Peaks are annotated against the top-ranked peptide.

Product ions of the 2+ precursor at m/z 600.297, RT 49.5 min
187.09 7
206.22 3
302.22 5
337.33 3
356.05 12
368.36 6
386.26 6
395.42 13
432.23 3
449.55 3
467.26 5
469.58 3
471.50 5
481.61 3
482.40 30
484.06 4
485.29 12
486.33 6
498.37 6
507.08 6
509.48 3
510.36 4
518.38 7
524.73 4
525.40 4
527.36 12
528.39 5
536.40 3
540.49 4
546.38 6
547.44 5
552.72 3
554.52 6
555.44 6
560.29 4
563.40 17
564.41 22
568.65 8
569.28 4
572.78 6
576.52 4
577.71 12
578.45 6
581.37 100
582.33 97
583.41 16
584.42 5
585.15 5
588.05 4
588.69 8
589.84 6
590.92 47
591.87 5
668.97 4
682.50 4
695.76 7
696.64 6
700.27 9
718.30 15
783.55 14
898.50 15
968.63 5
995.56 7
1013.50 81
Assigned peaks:
187.09,b2
302.22,b3
395.42,y3
482.40,y4
563.40,y5-H2O
564.41,y5-NH3
581.37,y5
590.92,parent-H2O++
700.27,b7-H2O
718.30,b7
783.55,y7
898.50,y8
995.56,y9-H2O
1013.50,y9
Candidate: SVDDSDVSTLR[+6.0201] - very high
Modifications: a heavy SILAC label on R11
Theoretical neutral mass: 1198.5773 Da
Intensity explained: 50%
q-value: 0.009
Order taken from the database: S1-V2, S5-D6, T9-R11

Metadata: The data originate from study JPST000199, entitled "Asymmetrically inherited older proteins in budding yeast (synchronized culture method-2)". Organism: Saccharomyces cerevisiae. Experimental condition: run type: fraction series; material: daughter cells; time: one synchronized cell cycle from virgin G1 cells; fraction: 1. The enzyme used for digestion was trypsin. The data come from LTQ Orbitrap. Fragment tolerance: 0.5 m/z.